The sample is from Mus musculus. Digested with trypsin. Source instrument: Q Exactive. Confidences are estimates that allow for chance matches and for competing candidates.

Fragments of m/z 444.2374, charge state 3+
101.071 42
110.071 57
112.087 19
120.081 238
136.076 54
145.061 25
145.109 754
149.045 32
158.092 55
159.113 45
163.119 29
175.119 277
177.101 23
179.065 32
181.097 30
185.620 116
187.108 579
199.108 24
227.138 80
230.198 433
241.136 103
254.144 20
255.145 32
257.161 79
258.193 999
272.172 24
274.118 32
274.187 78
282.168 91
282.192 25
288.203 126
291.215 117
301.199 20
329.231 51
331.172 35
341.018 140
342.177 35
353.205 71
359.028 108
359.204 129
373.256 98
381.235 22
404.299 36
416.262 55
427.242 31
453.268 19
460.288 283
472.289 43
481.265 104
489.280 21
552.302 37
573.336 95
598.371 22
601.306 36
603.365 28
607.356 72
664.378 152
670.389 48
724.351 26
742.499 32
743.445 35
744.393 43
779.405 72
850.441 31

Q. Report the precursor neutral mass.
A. Multiplying (m/z − 1.00728) by 3 gives a neutral mass of 1329.690 Da.

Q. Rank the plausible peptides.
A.
1. [iTRAQ4plex]-HAQAN[Deamidated]GFSVVR, 0.99

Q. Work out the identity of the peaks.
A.
m/z 101.071: Imm-Q
m/z 110.071: Imm-H
m/z 112.087: Imm-R-NH3
m/z 120.081: Imm-F
m/z 145.109: intact tag
m/z 158.092: y1-NH3
m/z 175.119: y1
m/z 241.136: b3^2+
m/z 257.161: y2-NH3
m/z 274.187: y2
m/z 282.168: b1
m/z 353.205: b2
m/z 373.256: y3
m/z 453.268: a3
m/z 460.288: y4
m/z 481.265: b3
m/z 552.302: b4
m/z 607.356: y5
m/z 664.378: y6
m/z 724.351: b6
m/z 779.405: y7
m/z 850.441: y8